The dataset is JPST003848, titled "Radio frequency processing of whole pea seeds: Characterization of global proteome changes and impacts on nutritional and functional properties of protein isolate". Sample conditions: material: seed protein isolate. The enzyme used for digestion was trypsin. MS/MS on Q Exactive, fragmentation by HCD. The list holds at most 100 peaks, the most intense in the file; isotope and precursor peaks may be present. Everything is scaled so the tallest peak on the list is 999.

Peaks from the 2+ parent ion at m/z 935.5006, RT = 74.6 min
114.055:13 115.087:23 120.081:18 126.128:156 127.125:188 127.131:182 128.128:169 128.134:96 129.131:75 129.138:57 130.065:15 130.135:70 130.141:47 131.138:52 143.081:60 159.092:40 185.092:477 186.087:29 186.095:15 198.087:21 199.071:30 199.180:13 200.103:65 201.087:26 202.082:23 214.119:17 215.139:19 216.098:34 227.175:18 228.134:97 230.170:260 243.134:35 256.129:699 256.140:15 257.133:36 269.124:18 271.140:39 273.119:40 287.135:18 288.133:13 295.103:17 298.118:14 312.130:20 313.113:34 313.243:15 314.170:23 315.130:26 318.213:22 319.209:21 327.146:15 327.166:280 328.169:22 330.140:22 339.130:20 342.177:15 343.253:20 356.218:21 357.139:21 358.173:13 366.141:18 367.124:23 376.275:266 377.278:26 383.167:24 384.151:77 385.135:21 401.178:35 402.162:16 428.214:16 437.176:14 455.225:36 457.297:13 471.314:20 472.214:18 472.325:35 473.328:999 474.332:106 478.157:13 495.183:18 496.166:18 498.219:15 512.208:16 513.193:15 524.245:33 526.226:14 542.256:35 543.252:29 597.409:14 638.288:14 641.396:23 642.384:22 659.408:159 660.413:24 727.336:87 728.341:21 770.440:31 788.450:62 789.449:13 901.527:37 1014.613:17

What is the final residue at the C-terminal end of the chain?
Lysine (K).

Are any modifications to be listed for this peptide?
Yes. Present: acetylation on the N-terminus and a TMT 6/10/11-plex tag on K15.

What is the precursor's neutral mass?
1868.987 Da; that is (m/z − 1.00728) times 2.

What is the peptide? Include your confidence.
(+42.01)-AAAAQSNAELLEWPK(+229.16) 99%

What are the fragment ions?
y1 = 376.275; y2 = 473.328; y3 = 659.408; y4 = 788.450; y5 = 901.527; y6 = 1014.613; b1 = 114.055; b2 = 185.092; b3 = 256.129; b4 = 327.166; b5 = 455.225; b6 = 542.256; b8 = 727.336; y3-H2O = 641.396; y3-NH3 = 642.384; y4-H2O = 770.440; b6-H2O = 524.245; b7-H2O = 638.288; a3 = 228.134; internal AA-CO = 115.087; internal AA = 143.081; internal NA = 186.087; internal QS-H2O = 198.087; internal LL-CO = 199.180; internal AQ = 200.103; internal AE = 201.087; internal SN = 202.082; internal AAA = 214.119; internal EL-CO = 215.139; internal QS = 216.098; internal LL = 227.175; internal EL = 243.134; internal AQS-H2O = 269.124; internal AAQ = 271.140; internal SNA = 273.119; internal AQS = 287.135; internal QSN-H2O = 312.130; internal AEL = 314.170; internal NAE = 315.130; internal QSN = 330.140; internal AAAQ = 342.177; internal ELL = 356.218; internal AAQS = 358.173; internal AQSN = 401.178; internal SNAE = 402.162; internal NAEL = 428.214; immonium W = 159.092; intact tag = 230.170; reporter = 126.128; reporter = 127.125; reporter = 127.131; reporter = 128.128; reporter = 128.134; reporter = 129.131; reporter = 129.138; reporter = 130.135; reporter = 130.141; reporter = 131.138; b2 isotope = 186.095; b3 isotope = 257.133; b4 isotope = 328.169; y1 isotope = 377.278; y2 isotope = 474.332; y3 isotope = 660.413; b8 isotope = 728.341; y4 isotope = 789.449

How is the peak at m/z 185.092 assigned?
At m/z 185.092: b2, corresponding to the first 2 residues (AA), charge 1+.

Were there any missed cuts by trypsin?
No.